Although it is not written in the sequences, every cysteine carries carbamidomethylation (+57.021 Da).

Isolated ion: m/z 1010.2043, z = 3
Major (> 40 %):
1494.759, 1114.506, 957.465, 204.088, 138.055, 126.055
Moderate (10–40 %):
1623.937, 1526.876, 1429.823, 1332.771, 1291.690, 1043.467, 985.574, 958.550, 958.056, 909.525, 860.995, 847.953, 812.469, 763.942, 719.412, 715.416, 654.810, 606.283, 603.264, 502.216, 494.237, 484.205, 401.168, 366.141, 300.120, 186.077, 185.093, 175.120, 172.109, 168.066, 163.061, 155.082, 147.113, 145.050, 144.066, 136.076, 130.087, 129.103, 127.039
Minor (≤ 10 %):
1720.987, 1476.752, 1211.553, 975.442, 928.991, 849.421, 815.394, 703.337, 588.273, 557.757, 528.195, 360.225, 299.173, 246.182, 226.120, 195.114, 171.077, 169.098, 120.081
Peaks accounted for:
129.103 → y1-18
130.087 → y1-17
147.113 → y1
246.182 → y2
300.120 → b3-18
360.225 → y3
401.168 → b4-18
494.237 → internal-PSTHA
502.216 → b5-18
557.757 → b11^2+
603.264 → b6-18
606.283 → b12^2+
654.810 → b13^2+
703.337 → b14^2+
715.416 → y13^2+
763.942 → y14^2+
812.469 → y15^2+
860.995 → y16^2+
909.525 → y17^2+
958.056 → y18^2+
958.550 → y18^2+ isotope
985.574 → y9
1043.467 → b10
1114.506 → b11
1211.553 → b12
1332.771 → y12
1429.823 → y13
1526.876 → y14
1623.937 → y15
1720.987 → y16
Best match: (+42.01)-SSTTTTPSTHAPPPPPPPLHPQTSLVNVK, 0.90
Mods: acetylation on the N-terminus
Elemental formula: C135H214N36O43
Theoretical neutral mass: 3027.5665 Da
Precursor error: +8.1 ppm
Explained intensity: 44%
Bonds covered: 12 of 28
Source protein: Actin maturation protease (A0A8R2AQD4)
Protein positions: 2-30
Measured neutral mass: 3027.591 Da
Order taken from the database: S1-H10, P18-H20, P21-V26

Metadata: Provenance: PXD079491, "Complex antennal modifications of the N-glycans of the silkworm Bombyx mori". The sample material stems from Bombyx mori. The study characterises the N-glycome and N-glycoproteome of the silkworm Bombyx mori larvae and pupae, including virus-susceptible and virus-resistant strains, and finds glucuronylated and phosphorylcholine-modified glycans. The deposited run is a HILIC-enriched tryptic glycopeptide sample used to identify which proteins carry these glycans. Recorded for this sample: extract: HILIC glycopeptide enrichment, trypsin in-solution digest. The digest was prepared with trypsin. Which instrument and fragmentation? Q Exactive HF and HCD.